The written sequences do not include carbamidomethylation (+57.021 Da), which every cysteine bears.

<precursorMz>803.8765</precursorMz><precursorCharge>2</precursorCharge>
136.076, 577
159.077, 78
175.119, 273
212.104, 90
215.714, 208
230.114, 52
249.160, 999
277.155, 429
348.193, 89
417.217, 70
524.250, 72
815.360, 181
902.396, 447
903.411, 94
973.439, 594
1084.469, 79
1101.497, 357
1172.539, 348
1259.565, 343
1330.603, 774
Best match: YIASAQASYQFSDR
Assignment confidence: high
Mods: none
Calculated monoisotopic mass: 1605.7423 Da
Precursor mass error: -2.4 ppm
Explained intensity: 92%
Bond coverage: 8 of 13
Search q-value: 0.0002
Stretches of unproven order: Y1-I2, S8-Q10, F11-D13
Fragment ions: 136.08 = Imm-Y, 159.08 = int AS, 175.12 = y1+, 212.10 = int ASA-H2O, 230.11 = int ASA, 249.16 = a2+, 277.16 = b2+, 348.19 = b3+, 417.22 = b4-H2O+, 524.25 = y4+, 902.40 = y7+, 973.44 = y8+, 1084.47 = y9-NH3+, 1101.50 = y9+, 1172.54 = y10+, 1259.57 = y11+, 1330.60 = y12+

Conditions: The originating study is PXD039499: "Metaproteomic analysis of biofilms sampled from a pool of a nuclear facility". Proteolysis was carried out with trypsin. The measurements were made on Q Exactive HF.